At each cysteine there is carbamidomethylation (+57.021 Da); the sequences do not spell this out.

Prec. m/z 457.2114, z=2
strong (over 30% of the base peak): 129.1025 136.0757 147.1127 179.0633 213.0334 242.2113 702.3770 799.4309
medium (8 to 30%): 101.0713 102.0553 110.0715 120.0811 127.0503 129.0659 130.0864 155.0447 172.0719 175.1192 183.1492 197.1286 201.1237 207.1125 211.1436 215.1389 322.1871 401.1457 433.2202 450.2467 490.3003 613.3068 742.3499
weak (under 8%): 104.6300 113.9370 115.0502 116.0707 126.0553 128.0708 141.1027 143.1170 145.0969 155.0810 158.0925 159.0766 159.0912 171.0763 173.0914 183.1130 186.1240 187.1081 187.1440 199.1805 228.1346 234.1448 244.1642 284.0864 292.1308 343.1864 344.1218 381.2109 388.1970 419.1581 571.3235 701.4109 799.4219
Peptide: GNEYQFR
Probability correct: 0.99
Other contenders: none found
Mods: none
Calculated monoisotopic mass: 912.4090 Da
Precursor error: -0.8 ppm
Share of listed intensity explained: 26%
Cleavages seen: 5 of 6
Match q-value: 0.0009
Source protein: Titin isoform X1 (ttn.2, A0AC58GHF7)
Protein's organism: Danio rerio
Measured neutral mass: 912.408 Da
Identified fragments:
y1: 175.1192
y2: 322.1871
y3: 450.2467
y4: 613.3068
y5: 742.3499
b2: 172.0719
y1-NH3: 158.0925
y3-NH3: 433.2202
b2-NH3: 155.0447
b3-NH3: 284.0864
Q immonium: 101.0713
E immonium: 102.0553
F immonium: 120.0811
Y immonium: 136.0757

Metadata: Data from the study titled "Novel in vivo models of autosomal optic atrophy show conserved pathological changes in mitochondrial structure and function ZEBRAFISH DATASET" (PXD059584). Organism: Danio rerio. The sample: material: larval heads. The digest was prepared with trypsin. The peptides were measured on Q Exactive. The software merged each recognised isotope cluster into one peak at charge 1.